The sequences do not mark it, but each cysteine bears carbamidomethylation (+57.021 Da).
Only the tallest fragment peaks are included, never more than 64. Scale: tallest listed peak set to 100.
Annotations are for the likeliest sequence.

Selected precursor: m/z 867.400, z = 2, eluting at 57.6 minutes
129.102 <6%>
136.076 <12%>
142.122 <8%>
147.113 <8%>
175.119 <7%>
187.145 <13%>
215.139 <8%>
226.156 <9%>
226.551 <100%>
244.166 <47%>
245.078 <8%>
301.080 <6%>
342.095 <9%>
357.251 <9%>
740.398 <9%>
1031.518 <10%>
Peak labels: 147.11 -> y1+ | 244.17 -> y2+ | 357.25 -> y3+ | 740.40 -> y6+ | 1031.52 -> y8+ | 215.14 -> b2+ | 129.10 -> y1-H2O+ | 226.16 -> y2-H2O+ | 187.15 -> a2+ | 245.08 -> ED internal | 136.08 -> immonium Y
Suggested sequence: LTEDDEYQGYYIPK
Posterior probability: 0.90
Molecular formula: C79H112N16O28
Theoretical neutral mass: 1732.7832 Da
Matched intensity: 52%
Source protein: Cytochrome P450 (FOMPIDRAFT_85043, S8FI31)
Protein positions: 378-391
Stretches of unproven order: L1-T2, E3-E6, Y7-Q8, G9-Y11

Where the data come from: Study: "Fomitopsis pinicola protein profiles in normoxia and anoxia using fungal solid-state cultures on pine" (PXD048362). The sample was sourced from Fomitopsis pinicola. The protein sample was treated with trypsin for digestion. Acquisition instrument: Orbitrap Exploris 480.